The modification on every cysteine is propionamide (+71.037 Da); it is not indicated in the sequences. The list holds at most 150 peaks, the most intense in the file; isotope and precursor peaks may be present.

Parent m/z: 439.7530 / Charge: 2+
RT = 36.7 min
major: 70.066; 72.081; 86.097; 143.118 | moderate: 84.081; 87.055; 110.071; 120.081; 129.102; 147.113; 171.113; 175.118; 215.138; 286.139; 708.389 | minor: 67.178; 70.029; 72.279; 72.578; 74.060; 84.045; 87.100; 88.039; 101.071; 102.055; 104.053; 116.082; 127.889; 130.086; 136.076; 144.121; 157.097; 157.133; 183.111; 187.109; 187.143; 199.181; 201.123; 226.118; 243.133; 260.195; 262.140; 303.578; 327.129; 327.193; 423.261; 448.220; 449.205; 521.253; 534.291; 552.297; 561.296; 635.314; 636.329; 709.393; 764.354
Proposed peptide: AVGVEYLK [99%]
Elemental formula: C41H67N9O12; Theoretical neutral mass: 877.4909 Da; Matched intensity: 68%; Cleavages seen: 5 of 7; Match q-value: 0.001; Protein's organism: Bos taurus; Measured neutral mass: 877.491 Da
Assignments: 147.113 y1 +K, 260.195 y2 +L, 423.261 y3 +Y, 552.297 y4 +E, 708.389 y6 +GV, 171.113 b2 +AV, 129.102 y1-H2O, 130.086 y1-NH3, 534.291 y4-H2O, 143.118 a2, 157.097 int VG, 286.139 int GVE, 72.081 immonium V, 84.045 immonium E-H2O, 84.081 immonium K-NH3, 86.097 immonium L/I, 102.055 immonium E, 136.076 immonium Y, 87.100 immonium L/I M+1, 144.121 a2 M+1, 709.393 y6 M+1

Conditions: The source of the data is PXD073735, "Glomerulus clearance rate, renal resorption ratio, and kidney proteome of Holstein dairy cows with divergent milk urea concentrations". Derived from Bos taurus. Conditions of this sample: strain: German Holstein; material: kidney cortex and medulla; medium: total mixed ration, 15% crude protein. Digestion protease: trypsin. Acquired on Q Exactive HF.